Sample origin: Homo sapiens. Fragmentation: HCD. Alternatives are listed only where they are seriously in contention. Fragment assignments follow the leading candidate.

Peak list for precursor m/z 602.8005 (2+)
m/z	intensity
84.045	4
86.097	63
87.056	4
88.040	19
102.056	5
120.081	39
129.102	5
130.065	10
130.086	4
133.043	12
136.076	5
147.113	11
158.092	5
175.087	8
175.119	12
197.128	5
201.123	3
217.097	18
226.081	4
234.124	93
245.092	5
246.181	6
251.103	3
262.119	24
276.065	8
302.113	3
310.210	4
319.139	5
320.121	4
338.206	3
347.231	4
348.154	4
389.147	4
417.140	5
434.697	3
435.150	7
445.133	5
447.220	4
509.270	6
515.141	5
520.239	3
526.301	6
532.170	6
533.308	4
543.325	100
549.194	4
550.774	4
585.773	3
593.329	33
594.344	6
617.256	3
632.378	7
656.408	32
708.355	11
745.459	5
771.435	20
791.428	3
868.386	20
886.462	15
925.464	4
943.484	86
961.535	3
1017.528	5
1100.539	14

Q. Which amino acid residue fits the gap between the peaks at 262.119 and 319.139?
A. The distance between the peaks is 57.020, which fits the residue mass of glycine (G), 57.021.

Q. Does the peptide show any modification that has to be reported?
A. No.

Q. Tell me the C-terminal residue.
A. R, arginine.

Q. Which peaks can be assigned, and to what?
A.
ion	m/z
y1+	175.119
y5+	543.325
y6+	656.408
y7+	771.435
y8+	886.462
y9+	943.484
b2+	262.119
b3+	319.139
b5+	549.194
y1-NH3+	158.092
y5-NH3+	526.301
b2-NH3+	245.092
b3-NH3+	302.113
b4-NH3+	417.140
b5-NH3+	532.170
a1+	87.056
a2+	234.124
internal FGD	320.121
internal FGDD	435.150
imm L/I	86.097
imm D	88.040
imm F	120.081

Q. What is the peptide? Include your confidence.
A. NFGDDIPSALR
Match confidence: 0.99

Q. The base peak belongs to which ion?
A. m/z 543.325 is due to y5+, that is, the last 5 residues (PSALR), charge 1+.

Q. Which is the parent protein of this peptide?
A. E3 ubiquitin-protein ligase CHIP (STUB1, Q9UNE7), residues 130 to 140.

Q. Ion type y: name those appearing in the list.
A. y1, y5, y6, y7, y8 and y9.